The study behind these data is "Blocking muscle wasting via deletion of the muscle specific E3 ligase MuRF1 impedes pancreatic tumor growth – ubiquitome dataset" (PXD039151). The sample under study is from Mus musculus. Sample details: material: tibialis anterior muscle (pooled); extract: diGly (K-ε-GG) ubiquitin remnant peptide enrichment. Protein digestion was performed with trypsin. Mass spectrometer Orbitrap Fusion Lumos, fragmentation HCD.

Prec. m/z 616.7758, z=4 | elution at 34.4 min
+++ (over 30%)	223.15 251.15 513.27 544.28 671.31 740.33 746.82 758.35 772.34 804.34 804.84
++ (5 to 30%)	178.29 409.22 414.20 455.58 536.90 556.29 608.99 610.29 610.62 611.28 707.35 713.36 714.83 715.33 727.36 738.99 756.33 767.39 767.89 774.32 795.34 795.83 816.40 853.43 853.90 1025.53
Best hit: HITGFDSVDDESKHSGHM(ox)FSSK
Conf.: 0.90
Modified residues: oxidation on M18 | Formula: C104H154N30O38S | From protein: AMP deaminase 1 (Ampd1, Q3V1D3) | Residues: 503-524 | Protein's organism: Mus musculus | Observed mass: 2463.074 Da | Order not fixed by the main ion series: H1-I2, T3-G4, D10-K22
Annotation: 223.15 a2 | 251.15 b2 | 409.22 b4 | 556.29 b5 | 671.31 b6 | 740.33 b7-H2O | 746.82 y13++ | 758.35 b7 | 772.34 y14-CH4SO++ | 795.34 y14-H2O++ | 795.83 y14-H2O++ 13C | 804.34 y14++ | 804.84 y14++ 13C